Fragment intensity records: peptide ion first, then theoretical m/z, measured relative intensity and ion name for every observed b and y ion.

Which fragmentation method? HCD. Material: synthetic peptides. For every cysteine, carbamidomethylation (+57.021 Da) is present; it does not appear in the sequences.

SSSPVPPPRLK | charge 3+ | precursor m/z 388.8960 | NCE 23
147.113/0.01 y1
175.071/0.12 b2
262.103/0.01 b3
305.705/0.05 y5^2+
354.232/1.00 y6^2+
359.156/0.02 b4
403.766/0.06 y7^2+
416.298/0.01 y3
452.292/0.11 y8^2+
458.225/0.04 b5
495.808/0.18 y9^2+
513.351/0.08 y4
539.324/0.02 y10^2+
555.277/0.01 b6
610.404/0.16 y5
707.456/0.39 y6
806.525/0.02 y7

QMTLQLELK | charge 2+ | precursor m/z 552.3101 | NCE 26
147.113/0.28 y1
260.106/0.21 b2
260.197/0.48 y2
361.154/0.05 b3
372.237/0.09 y6^2+
389.239/0.25 y3
422.761/0.16 y7^2+
474.238/0.05 b4
488.281/0.01 y8^2+
502.324/0.65 y4
602.297/0.01 b5
630.382/0.98 y5
743.466/0.42 y6
844.514/1.00 y7
957.507/0.01 b8
975.554/0.12 y8

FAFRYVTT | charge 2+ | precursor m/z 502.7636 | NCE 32
120.066/1.00 y1
219.113/0.44 b2
221.113/0.66 y2
261.645/0.02 b4^2+
320.177/0.01 y5^2+
320.182/0.01 y3
343.176/0.07 b5^2+
366.181/0.01 b3
392.711/0.02 b6^2+
393.711/0.01 y6^2+
443.235/0.03 b7^2+
483.245/0.01 y4
522.282/0.27 b4
639.346/0.12 y5
685.346/0.34 b5
784.414/0.54 b6
786.414/0.69 y6
857.452/0.48 y7
885.462/0.17 b7

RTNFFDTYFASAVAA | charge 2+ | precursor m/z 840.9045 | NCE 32
161.092/0.21 y2
441.709/0.14 b7^2+
519.267/0.06 b4
523.241/0.22 b8^2+
596.775/0.22 b9^2+
666.336/0.13 b5
675.809/0.07 b11^2+
781.363/0.35 b6
882.410/0.66 b7
1045.474/1.00 b8
1192.542/0.27 b9
1350.611/0.83 b11

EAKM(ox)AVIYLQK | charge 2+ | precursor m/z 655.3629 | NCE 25
147.113/0.30 y1
201.087/0.03 b2
275.171/0.32 y2
329.182/0.17 b3
380.207/0.01 b7^2+
382.239/0.01 y6^2+
388.255/0.27 y3
461.739/0.05 b8^2+
476.217/0.11 b4
491.276/0.03 y8^2+
518.281/0.03 b9^2+
547.254/0.09 b5
551.319/0.59 y4
555.323/1.00 y9^2+
582.310/0.06 b10^2+
590.842/0.60 y10^2+
664.403/0.47 y5
759.407/0.17 b7
763.471/0.28 y6
834.508/0.51 y7
922.470/0.12 b8
981.544/0.56 y8
1035.554/0.15 b9
1109.639/0.04 y9
1163.613/0.08 b10

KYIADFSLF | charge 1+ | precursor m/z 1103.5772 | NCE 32
166.086/0.03 y1
279.170/0.08 y2
292.166/0.25 b2
366.202/0.03 y3
405.250/0.62 b3
476.287/0.70 b4
591.314/1.00 b5
738.382/0.69 b6
812.419/0.03 y7
825.414/0.66 b7
938.498/0.63 b8

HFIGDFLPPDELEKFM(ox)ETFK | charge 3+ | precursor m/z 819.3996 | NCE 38
147.113/0.17 y1
285.135/1.00 b2
294.181/0.18 y2
395.229/0.15 y3
398.219/0.19 b3
473.739/0.03 y7^2+
524.271/0.21 y4
538.260/0.02 y8^2+
570.267/0.48 b5
594.802/0.01 y9^2+
659.323/0.01 y10^2+
671.307/0.09 y5
691.343/0.03 b12^2+
717.336/0.64 b6
765.363/0.07 y12^2+
813.890/0.14 y13^2+
818.375/0.10 y6
830.420/0.36 b7
946.470/0.07 y7
1075.513/0.04 y8
1188.597/0.03 y9
1268.595/0.01 b11
1529.719/0.04 y12
1626.772/0.02 y13

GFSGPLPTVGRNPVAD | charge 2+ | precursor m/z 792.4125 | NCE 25
134.045/0.01 y1
205.082/0.02 y2
205.097/0.05 b2
292.129/0.03 b3
349.151/0.03 b4
401.203/0.12 y4
446.203/0.02 b5
513.272/0.23 y10^2+
515.246/0.02 y5
535.293/0.01 b11^2+
559.287/0.19 b6
569.814/0.01 y11^2+
592.315/0.05 b12^2+
618.341/0.09 y12^2+
640.841/0.09 b13^2+
646.852/0.10 y13^2+
656.340/0.02 b7
671.347/0.03 y6
690.367/0.26 y14^2+
690.375/0.26 b14^2+
725.894/0.12 b15^2+
728.369/0.26 y7
757.388/0.02 b8
763.902/0.01 y15^2+
827.437/0.07 y8
856.456/0.04 b9
913.478/0.01 b10
928.485/0.05 y9
1025.537/1.00 y10
1069.579/0.03 b11
1138.621/0.04 y11
1183.622/0.11 b12
1235.674/0.11 y12
1292.696/0.04 y13
1379.728/0.03 y14
1379.743/0.03 b14